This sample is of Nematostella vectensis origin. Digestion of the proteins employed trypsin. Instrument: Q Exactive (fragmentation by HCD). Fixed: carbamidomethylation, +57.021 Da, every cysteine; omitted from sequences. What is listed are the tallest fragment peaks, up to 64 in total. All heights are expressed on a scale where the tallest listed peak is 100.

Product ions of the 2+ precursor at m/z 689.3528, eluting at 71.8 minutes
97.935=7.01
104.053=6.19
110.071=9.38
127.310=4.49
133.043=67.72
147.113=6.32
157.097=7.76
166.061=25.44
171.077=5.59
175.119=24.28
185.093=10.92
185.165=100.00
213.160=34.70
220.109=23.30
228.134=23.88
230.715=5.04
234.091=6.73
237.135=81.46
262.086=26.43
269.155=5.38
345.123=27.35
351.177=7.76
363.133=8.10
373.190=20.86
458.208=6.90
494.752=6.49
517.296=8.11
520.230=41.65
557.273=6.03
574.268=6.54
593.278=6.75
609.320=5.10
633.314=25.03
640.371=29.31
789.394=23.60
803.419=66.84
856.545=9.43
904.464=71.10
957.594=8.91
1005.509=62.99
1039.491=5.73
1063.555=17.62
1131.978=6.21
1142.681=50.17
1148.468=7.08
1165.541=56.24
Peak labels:
ion	m/z
y1 +R	175.119
y4 +CAN	520.230
y5 +L	633.314
y7 +LG	803.419
y8 +T	904.464
y9 +T	1005.509
y10 +C	1165.541
b2 +LV	213.160
b3 +C	373.190
y9-NH3²⁺	494.752
y10-H2O²⁺	574.268
b5-H2O	557.273
a2	185.165
internal CT-CO	234.091
internal CT	262.086
internal CTT-H2O	345.123
internal CTT	363.133
imm. C(cam)	133.043
Assignment: LVCTTLGLCANR - confident, 99%
PTMs: only the fixed ones | Elemental formula: C56H100N18O18S2 | Calculated monoisotopic mass: 1376.6904 Da | Error: +0.4 ppm | Bond coverage: 7 of 11 | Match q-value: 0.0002 | Protein match: Prosaposin (NEMVEDRAFT_v1g248018, A7SXX5) | Protein positions: 307-318